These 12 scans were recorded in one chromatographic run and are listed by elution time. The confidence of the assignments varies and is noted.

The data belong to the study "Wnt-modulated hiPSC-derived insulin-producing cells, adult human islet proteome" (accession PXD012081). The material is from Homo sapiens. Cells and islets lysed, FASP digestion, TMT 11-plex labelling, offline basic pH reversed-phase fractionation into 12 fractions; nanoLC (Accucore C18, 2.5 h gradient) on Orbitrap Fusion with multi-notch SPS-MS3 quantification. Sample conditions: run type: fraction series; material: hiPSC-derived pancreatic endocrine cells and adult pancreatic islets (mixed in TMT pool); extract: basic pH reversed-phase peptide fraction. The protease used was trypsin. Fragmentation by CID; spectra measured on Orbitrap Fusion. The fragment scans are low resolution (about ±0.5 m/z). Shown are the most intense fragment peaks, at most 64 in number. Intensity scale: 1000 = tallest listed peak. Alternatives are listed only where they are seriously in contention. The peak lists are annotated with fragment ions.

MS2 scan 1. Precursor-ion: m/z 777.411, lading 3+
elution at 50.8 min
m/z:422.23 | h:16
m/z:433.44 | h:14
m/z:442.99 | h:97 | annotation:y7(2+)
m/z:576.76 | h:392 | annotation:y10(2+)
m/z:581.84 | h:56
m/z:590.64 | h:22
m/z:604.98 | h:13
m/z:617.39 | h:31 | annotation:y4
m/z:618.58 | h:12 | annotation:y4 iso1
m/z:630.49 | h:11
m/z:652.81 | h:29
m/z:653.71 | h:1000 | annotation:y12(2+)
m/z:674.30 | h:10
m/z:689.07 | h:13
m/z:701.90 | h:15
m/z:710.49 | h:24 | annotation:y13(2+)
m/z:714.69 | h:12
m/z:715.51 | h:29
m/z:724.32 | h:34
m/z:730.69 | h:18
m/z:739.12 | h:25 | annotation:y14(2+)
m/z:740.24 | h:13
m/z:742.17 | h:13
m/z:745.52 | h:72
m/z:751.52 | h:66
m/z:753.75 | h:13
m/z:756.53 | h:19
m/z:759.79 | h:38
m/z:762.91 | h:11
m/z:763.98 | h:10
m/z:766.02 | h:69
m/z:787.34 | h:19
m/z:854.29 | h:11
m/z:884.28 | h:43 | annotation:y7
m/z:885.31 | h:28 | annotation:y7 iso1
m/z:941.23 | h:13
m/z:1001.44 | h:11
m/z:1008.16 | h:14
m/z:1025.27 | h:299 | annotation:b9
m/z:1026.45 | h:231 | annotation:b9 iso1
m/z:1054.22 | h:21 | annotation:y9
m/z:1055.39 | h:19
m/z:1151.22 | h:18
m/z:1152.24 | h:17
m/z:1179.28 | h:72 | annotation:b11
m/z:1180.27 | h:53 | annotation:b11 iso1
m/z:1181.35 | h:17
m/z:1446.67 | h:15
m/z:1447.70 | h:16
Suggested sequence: [TMT6plex]-VGPP[Oxidation]GSNGNPGPP[Oxidation]GPP[Oxidation]GPSGK[TMT6plex]
Conf.: 0.50

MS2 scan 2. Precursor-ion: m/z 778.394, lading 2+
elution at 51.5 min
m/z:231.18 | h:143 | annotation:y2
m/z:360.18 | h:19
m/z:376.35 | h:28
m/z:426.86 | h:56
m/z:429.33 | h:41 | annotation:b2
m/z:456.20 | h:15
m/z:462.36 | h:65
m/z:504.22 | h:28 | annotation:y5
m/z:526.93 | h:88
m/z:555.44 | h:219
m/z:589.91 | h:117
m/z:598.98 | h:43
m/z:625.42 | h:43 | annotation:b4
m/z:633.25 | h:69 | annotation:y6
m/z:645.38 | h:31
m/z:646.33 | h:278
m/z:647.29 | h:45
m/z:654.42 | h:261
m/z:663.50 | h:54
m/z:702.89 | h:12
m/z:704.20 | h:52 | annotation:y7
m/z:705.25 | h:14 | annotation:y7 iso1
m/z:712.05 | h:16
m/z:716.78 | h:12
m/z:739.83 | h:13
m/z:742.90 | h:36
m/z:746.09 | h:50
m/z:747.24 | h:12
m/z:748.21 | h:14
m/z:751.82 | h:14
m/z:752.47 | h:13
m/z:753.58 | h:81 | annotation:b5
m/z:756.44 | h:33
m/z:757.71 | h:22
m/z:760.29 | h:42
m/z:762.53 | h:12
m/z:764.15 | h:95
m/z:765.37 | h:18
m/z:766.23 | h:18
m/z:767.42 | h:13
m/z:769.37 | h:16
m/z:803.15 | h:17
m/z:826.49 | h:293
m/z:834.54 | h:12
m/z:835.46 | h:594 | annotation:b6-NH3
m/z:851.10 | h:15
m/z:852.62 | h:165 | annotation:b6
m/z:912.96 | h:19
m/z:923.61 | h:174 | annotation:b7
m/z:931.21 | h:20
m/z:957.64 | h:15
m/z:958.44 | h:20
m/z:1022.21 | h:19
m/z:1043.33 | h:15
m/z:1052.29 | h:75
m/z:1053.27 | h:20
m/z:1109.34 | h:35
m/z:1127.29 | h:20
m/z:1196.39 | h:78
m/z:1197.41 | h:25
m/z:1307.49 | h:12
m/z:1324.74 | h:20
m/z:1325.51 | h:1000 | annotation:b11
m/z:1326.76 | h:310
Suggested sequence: [TMT6plex]-AQPVQVAEGSEPD
Conf.: 0.99

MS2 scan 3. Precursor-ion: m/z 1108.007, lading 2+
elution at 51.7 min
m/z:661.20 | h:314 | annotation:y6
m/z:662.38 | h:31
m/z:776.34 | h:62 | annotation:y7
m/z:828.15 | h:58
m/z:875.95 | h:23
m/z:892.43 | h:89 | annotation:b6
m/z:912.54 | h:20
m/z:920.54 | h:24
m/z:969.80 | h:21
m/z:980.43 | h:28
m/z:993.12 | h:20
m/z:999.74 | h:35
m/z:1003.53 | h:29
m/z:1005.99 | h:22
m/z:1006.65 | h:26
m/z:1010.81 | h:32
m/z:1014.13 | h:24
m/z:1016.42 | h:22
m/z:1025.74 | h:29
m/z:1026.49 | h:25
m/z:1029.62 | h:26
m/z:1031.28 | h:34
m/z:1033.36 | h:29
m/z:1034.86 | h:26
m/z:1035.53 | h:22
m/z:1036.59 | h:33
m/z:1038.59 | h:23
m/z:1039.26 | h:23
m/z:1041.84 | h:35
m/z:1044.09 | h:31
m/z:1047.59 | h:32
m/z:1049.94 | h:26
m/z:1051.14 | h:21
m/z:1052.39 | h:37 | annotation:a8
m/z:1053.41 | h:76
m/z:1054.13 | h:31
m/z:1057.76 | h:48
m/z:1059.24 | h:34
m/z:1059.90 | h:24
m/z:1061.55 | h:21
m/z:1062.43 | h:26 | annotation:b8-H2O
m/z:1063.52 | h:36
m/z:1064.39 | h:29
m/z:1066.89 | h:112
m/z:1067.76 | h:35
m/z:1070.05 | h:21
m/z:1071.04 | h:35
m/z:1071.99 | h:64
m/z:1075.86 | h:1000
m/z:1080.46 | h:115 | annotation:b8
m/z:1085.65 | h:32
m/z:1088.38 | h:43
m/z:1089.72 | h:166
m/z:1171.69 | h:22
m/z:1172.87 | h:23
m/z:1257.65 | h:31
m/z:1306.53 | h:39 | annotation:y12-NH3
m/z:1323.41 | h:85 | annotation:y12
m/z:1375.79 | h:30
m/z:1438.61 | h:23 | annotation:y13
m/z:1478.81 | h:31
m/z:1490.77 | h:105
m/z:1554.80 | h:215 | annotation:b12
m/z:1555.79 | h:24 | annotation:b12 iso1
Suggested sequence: [TMT6plex]-M[Oxidation]AETVDTSEMVN[Deamidated]GATEQR
Conf.: 0.80

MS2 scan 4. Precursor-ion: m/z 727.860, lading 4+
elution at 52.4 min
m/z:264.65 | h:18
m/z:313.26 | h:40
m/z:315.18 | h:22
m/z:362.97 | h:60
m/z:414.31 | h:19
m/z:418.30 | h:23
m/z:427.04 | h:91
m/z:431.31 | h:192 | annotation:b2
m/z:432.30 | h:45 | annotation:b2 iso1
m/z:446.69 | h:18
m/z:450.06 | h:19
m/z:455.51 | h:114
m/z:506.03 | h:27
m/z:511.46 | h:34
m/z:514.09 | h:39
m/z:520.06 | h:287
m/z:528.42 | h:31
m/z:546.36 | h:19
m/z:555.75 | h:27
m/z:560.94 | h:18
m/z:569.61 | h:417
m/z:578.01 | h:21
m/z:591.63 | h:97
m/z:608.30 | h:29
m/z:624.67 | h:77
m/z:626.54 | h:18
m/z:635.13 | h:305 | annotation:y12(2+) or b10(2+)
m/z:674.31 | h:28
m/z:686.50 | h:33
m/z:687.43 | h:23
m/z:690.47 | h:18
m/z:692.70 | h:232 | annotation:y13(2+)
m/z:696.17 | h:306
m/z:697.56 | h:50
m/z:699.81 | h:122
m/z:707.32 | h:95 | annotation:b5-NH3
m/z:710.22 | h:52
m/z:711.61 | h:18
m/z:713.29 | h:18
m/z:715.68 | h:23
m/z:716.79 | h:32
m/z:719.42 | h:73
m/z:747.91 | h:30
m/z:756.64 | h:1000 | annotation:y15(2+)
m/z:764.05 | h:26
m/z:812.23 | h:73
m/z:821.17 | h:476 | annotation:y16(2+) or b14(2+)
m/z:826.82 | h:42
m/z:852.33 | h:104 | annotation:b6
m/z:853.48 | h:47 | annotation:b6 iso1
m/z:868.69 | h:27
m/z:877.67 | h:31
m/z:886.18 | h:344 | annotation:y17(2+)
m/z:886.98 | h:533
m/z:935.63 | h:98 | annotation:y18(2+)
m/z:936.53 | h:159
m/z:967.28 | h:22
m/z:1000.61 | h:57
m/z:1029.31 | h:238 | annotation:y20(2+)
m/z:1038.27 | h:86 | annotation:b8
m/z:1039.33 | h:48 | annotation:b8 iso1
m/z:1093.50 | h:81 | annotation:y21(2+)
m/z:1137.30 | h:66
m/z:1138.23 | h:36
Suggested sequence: [TMT6plex]-SNPPVQGEVMEGADNQGAGEQGRPVR
Conf.: 0.99
Protein: Y-box-binding protein 1 (YBX1, P67809) | Taxon: Homo sapiens

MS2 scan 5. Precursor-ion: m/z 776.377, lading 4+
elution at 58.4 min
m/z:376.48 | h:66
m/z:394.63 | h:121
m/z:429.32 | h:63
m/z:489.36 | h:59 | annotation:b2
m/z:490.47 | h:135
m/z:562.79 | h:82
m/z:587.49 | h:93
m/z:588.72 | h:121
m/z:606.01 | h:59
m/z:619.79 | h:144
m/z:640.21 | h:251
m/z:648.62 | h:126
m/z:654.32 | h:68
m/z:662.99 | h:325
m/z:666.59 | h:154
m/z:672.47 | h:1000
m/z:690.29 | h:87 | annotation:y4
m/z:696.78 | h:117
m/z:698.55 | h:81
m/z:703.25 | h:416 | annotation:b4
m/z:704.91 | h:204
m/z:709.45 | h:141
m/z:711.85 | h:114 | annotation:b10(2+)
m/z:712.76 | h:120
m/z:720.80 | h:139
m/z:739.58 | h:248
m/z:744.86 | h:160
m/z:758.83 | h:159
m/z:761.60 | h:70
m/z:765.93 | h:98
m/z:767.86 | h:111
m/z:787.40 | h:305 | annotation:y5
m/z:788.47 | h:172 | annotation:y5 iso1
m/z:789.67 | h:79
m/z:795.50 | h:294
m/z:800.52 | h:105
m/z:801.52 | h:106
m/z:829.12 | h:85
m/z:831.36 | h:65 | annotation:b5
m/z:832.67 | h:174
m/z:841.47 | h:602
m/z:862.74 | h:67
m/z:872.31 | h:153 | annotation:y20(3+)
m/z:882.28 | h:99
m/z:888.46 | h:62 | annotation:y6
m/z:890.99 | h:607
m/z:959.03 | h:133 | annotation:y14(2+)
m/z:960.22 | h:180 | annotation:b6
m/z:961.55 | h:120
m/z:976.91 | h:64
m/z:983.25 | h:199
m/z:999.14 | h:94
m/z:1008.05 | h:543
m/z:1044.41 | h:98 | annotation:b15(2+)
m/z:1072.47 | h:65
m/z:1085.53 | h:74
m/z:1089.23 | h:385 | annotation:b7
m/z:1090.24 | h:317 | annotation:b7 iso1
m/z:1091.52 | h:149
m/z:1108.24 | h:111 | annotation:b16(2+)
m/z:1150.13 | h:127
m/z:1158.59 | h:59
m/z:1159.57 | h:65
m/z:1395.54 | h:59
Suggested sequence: [TMT6plex]-MQVDQEEPHVEEQQQQTPAENK[TMT6plex] and a sodium ion in place of a proton (+21.982 Da), position not fixed by the fragments
Conf.: 0.90
Protein: Heat shock 70 kDa protein 4 (HSPA4, P34932) | Taxon: Homo sapiens

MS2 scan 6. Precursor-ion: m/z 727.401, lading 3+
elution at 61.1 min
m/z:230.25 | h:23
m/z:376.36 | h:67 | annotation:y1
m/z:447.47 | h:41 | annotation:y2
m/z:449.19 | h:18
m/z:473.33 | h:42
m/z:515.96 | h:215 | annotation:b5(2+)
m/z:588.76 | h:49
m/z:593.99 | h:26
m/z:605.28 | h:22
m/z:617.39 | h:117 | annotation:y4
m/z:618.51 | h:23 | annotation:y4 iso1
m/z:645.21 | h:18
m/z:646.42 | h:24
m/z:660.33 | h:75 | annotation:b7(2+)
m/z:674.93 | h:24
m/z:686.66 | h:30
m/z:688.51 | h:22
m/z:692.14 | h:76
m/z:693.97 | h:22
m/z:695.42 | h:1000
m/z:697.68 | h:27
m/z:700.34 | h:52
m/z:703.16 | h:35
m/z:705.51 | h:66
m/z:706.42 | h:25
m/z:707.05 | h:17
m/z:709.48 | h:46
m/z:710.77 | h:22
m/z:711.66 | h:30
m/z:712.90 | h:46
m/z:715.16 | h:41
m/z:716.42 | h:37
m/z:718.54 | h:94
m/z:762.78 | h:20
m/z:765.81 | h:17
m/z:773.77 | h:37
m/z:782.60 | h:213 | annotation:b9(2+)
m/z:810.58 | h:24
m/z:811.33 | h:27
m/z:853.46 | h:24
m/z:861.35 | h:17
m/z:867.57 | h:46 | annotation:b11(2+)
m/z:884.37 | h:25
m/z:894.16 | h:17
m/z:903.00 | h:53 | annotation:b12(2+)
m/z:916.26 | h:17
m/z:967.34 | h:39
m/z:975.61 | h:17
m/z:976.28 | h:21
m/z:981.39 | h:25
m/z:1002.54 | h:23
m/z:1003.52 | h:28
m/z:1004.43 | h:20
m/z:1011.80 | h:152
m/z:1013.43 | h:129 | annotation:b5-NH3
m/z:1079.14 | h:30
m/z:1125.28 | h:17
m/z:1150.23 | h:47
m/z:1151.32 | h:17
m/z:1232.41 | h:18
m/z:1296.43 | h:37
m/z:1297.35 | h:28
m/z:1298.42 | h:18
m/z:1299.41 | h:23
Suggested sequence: [TMT6plex]-TLK[TMT6plex]NDC[Carbamidomethyl]EEN[Deamidated]GLAK[TMT6plex]
Conf.: 0.95
Protein: 17S U2 SnRNP complex component HTATSF1 (HTATSF1, O43719) | Taxon: Homo sapiens

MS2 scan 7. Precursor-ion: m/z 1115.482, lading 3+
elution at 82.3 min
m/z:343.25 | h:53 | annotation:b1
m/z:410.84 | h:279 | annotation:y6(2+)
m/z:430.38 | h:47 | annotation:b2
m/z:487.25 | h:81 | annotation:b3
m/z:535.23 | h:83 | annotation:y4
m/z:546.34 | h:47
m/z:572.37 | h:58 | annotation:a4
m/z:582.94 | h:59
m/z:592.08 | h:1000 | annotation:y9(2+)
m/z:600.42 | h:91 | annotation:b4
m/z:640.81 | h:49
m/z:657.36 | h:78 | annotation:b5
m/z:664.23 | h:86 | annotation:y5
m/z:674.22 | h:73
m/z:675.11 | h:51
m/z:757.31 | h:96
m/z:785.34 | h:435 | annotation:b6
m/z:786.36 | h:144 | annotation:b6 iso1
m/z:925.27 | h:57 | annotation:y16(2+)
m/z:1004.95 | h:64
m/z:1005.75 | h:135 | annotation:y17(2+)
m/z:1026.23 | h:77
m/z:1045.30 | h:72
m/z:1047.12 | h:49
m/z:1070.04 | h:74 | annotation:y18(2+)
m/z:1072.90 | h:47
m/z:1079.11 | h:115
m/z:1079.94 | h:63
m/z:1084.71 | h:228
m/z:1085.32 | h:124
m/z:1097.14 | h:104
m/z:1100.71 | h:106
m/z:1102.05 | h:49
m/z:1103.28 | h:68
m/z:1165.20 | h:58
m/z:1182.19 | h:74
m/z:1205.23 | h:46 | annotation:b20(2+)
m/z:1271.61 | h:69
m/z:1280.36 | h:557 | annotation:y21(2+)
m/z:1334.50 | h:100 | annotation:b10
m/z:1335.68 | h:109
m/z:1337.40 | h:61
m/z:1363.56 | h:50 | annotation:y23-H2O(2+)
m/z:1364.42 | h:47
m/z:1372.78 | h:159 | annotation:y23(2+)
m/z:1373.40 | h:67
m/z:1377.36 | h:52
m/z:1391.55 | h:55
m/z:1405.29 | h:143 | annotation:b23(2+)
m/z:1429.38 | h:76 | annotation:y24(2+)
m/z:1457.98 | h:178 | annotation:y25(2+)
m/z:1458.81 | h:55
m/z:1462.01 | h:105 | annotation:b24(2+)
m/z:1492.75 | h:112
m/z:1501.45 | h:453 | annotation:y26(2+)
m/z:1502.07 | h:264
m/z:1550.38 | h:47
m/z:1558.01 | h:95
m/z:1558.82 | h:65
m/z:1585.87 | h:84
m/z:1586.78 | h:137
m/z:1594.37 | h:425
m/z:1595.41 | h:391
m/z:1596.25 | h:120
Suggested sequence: [TMT6plex]-LSGLGQPYC[Carbamidomethyl]EC[Carbamidomethyl]SSGYTGDSC[Carbamidomethyl]DREISC[Carbamidomethyl]R as its M+1 isotope
Conf.: 0.95
Protein: Slit homolog 2 protein (SLIT2, O94813) | Taxon: Homo sapiens

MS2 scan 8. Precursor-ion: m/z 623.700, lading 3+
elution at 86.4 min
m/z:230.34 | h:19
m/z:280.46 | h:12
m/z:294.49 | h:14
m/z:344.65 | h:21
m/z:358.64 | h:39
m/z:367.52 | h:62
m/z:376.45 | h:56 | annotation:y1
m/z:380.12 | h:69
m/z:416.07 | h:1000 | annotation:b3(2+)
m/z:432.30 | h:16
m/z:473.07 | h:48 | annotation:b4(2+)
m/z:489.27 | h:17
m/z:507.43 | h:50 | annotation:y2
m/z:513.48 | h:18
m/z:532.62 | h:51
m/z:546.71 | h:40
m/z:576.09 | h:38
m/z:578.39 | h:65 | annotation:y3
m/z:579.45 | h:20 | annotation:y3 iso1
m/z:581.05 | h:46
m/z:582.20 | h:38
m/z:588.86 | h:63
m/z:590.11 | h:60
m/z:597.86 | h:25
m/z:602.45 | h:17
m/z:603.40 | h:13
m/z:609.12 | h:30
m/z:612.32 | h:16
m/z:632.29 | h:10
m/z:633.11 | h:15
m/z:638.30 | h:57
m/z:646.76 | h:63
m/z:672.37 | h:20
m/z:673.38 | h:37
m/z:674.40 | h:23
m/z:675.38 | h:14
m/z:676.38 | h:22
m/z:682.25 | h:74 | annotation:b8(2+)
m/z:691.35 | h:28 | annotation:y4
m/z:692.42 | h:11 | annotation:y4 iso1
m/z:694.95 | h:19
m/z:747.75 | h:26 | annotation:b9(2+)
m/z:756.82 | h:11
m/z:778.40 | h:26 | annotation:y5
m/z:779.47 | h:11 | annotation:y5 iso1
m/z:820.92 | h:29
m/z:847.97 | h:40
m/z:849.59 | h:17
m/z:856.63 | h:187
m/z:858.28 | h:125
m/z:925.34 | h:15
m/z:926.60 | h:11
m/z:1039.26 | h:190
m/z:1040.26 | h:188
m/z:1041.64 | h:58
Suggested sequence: [TMT6plex]-K[TMT6plex]QN[Deamidated]NFSLAMK[TMT6plex]
Conf.: 0.70
Other possibilities: [TMT6plex]-K[TMT6plex]QNN[Deamidated]FSLAMK[TMT6plex], 0.15; [TMT6plex]-K[TMT6plex]Q[Deamidated]NNFSLAMK[TMT6plex], 0.10
The doubt is over which residue is modified.
Protein: DNA-dependent protein kinase catalytic subunit (PRKDC, P78527) | Taxon: Homo sapiens

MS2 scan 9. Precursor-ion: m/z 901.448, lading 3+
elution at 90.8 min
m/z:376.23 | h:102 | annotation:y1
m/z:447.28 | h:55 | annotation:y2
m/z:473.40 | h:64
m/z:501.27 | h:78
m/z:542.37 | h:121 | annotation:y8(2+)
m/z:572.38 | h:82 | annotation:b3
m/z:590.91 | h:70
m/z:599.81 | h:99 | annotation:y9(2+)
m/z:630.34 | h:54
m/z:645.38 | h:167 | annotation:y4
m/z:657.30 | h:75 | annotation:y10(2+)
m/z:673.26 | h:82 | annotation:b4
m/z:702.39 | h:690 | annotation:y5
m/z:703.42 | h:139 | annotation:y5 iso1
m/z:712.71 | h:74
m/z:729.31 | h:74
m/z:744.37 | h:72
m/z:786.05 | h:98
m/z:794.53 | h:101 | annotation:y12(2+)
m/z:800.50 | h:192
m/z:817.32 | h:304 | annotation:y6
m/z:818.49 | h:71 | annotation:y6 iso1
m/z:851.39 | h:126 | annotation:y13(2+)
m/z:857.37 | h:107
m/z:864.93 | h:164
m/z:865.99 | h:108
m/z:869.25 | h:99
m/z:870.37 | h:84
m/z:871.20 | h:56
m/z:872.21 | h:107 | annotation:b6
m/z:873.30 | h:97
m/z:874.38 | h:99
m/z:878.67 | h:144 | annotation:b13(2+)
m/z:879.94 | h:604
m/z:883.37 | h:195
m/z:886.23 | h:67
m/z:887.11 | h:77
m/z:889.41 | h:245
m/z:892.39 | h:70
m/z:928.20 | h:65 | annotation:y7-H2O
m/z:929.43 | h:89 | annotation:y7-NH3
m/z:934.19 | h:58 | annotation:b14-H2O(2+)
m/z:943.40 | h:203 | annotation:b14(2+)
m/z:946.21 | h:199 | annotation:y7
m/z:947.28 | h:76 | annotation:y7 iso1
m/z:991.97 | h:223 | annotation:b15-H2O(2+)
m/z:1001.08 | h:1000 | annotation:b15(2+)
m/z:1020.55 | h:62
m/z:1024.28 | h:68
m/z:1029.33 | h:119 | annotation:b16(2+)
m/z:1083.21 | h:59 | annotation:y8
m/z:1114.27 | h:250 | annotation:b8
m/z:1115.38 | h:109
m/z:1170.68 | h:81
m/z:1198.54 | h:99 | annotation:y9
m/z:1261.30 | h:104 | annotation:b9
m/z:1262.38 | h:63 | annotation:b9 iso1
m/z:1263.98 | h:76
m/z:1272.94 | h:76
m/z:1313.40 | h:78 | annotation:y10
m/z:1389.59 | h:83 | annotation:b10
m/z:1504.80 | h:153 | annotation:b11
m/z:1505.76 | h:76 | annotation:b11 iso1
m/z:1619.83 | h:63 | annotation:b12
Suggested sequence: [TMT6plex]-DQVTAQEIFQDN[Deamidated]HEDGPTAK[TMT6plex]
Conf.: 0.98
Protein: X-ray repair cross-complementing protein 5 (XRCC5, P13010) | Taxon: Homo sapiens

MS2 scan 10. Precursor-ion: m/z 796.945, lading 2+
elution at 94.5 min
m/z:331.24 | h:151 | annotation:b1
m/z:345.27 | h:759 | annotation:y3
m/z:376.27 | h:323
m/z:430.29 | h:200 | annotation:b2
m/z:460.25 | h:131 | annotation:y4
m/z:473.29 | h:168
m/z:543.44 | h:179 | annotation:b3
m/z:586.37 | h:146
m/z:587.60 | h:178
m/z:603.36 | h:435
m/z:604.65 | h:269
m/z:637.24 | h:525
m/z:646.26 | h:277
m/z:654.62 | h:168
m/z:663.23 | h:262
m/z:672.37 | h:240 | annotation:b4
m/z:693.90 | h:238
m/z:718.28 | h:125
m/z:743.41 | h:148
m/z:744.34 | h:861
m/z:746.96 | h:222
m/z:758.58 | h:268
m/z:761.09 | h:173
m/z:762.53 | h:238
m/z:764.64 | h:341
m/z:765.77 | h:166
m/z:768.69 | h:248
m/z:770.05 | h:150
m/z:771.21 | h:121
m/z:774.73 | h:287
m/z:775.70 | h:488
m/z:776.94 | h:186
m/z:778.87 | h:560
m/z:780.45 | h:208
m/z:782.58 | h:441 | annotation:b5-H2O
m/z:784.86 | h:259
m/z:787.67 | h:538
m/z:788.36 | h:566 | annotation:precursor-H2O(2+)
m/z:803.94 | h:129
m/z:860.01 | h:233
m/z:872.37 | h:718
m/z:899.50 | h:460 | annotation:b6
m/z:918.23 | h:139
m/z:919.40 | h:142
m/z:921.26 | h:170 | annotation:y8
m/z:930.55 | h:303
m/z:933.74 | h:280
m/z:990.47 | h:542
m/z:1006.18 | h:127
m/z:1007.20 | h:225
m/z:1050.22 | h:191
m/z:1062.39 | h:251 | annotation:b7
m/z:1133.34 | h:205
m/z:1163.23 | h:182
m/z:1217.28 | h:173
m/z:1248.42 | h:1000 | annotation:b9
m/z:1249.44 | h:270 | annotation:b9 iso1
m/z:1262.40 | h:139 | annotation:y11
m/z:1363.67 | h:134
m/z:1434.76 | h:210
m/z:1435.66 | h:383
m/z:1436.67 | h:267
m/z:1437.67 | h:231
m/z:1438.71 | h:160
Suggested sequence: [TMT6plex]-TVIEQVYAN[Deamidated]GIR
Conf.: 0.99
Protein: E3 ubiquitin-protein ligase MARCHF6 (MARCHF6, O60337) | Taxon: Homo sapiens

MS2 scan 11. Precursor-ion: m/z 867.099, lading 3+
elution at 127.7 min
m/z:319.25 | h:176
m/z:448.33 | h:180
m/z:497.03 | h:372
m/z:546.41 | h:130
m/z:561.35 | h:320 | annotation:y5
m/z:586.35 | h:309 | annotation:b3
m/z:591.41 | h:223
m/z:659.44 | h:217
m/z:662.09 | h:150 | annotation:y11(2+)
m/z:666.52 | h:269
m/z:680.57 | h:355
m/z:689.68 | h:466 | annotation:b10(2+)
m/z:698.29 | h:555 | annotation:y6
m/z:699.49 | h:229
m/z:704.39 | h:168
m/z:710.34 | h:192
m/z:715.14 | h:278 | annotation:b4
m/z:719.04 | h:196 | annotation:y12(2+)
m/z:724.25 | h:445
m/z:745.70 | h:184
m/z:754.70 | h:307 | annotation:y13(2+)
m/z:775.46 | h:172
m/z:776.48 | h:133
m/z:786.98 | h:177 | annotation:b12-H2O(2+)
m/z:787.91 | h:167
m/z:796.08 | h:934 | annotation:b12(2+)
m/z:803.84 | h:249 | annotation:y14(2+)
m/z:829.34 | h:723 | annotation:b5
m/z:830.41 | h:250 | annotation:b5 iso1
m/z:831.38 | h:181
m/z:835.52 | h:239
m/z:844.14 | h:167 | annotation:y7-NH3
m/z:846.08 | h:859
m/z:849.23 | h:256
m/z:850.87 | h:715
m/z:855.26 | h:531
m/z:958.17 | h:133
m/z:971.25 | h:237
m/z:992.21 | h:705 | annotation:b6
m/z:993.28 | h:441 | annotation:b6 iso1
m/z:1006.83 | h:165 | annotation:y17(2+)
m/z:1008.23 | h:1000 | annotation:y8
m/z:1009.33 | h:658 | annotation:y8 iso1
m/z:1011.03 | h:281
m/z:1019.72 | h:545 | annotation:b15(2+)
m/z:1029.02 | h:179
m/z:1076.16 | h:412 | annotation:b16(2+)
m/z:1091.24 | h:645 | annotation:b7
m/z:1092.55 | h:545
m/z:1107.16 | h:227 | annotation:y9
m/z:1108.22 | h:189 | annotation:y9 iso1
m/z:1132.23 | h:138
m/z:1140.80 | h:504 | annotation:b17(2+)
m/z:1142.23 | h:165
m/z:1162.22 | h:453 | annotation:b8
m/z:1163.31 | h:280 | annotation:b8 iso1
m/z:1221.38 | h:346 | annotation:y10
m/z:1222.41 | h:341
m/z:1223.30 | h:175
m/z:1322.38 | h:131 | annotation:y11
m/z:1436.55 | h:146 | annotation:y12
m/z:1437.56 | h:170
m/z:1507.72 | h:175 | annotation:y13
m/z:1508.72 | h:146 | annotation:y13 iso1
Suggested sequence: [TMT6plex]-QLDENYVANTNVFYHIEGSR as its M+1 isotope
Conf.: 0.99
Protein: Phosphatidylinositol 3,4,5-trisphosphate-dependent Rac exchanger 1 protein (PREX1, Q8TCU6) | Taxon: Homo sapiens

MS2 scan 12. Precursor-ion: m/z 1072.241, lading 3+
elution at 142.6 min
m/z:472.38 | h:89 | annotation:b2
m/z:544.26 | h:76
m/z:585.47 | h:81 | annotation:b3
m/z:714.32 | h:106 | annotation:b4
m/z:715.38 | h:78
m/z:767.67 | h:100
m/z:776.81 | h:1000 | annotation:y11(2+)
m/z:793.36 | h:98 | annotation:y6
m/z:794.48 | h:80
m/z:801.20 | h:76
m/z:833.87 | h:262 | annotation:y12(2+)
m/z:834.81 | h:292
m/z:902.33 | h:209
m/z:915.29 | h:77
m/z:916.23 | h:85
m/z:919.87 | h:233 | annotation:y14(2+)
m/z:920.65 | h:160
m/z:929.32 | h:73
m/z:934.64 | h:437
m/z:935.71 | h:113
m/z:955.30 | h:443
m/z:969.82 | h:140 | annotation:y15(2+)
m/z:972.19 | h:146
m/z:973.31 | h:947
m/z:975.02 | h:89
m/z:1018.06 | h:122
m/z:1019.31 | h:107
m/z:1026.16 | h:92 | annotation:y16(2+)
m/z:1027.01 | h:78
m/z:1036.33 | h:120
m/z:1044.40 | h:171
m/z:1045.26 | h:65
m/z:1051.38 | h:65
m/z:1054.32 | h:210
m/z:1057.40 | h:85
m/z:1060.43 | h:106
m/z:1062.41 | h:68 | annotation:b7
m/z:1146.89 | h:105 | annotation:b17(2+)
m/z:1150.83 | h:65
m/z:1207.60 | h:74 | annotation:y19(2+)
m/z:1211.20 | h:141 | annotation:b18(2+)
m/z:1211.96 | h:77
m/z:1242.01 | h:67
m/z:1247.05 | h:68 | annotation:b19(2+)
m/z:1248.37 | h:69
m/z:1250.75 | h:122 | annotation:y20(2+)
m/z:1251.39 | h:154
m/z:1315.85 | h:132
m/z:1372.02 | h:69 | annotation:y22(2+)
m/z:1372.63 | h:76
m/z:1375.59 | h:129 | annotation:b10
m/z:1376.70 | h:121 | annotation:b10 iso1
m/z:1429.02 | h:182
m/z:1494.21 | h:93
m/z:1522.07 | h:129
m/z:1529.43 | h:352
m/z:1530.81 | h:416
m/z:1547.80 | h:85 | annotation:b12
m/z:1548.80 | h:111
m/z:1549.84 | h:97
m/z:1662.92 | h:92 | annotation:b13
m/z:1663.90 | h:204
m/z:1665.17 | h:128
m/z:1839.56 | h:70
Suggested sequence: [TMT6plex]-ELLESNFTLVGDDGTNK[TMT6plex]EATSTGK[TMT6plex] as its M+1 isotope
Conf.: 0.75